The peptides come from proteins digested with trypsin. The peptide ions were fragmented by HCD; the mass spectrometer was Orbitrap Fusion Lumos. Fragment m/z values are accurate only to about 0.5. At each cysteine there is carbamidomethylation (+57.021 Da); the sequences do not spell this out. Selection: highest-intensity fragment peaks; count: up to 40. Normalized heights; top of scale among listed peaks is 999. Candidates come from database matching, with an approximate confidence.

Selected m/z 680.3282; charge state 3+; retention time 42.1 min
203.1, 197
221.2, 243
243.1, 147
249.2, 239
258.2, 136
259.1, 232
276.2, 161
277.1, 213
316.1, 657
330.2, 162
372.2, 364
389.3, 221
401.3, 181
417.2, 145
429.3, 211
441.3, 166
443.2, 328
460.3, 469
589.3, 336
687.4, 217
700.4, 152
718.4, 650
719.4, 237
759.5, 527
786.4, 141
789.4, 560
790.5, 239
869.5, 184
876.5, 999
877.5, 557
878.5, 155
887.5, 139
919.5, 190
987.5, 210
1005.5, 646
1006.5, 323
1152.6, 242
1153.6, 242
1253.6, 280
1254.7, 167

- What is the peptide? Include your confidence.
  SDLIEEVTFESAEEALEK (99%)

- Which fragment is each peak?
  y8 (876.5); b3 (316.1); y6 (718.4); y9 (1005.5); y7 (789.4); y8 M+1 (877.5); y4 (460.3); y5 (589.3); y9 M+1 (1006.5); y11 (1253.6); y10 (1152.6); y6 M+1 (719.4); y2-NH3 (259.1); y3 (389.3); b6 (687.4); b4 (429.3); y9-H2O (987.5); b2 (203.1); b8-H2O (869.5); a4 (401.3); y11 M+1 (1254.7); y2 (276.2); y6-H2O (700.4); b7 (786.4); b8 (887.5); y2-H2O (258.2)

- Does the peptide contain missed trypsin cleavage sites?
  No missed sites.